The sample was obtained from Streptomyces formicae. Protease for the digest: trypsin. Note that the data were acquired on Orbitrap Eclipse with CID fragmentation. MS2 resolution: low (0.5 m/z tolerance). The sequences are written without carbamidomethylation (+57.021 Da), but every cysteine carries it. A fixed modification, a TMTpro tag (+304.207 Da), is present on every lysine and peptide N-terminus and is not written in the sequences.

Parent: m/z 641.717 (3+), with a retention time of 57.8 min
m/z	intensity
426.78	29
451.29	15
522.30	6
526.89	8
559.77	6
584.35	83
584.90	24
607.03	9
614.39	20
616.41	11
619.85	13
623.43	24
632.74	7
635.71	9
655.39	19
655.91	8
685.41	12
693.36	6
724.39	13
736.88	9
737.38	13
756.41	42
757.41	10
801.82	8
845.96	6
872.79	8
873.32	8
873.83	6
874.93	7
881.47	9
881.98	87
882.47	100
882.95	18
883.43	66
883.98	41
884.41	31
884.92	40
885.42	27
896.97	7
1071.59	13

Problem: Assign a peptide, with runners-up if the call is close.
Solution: KDSLDAAYK, very high, 99%

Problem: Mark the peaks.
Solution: b2^2 = 426.78 | y1 = 451.29 | b4^2 = 526.89 | b5^2 = 584.35 | y2 = 614.39 | b6^2 = 619.85 | parent-18^3 = 635.71 | b7^2 = 655.39 | y3 = 685.41 | b8^2 = 736.88 | y4 = 756.41 | y4 isotope = 757.41 | y7 = 1071.59

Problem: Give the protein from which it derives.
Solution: Trigger factor (tig, A0ABY3WR90), residues 25 to 33.

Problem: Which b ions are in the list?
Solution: b2, b4, b5, b6, b7 and b8.

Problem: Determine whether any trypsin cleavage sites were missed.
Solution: The chain stayed uncut after K1, which makes 1.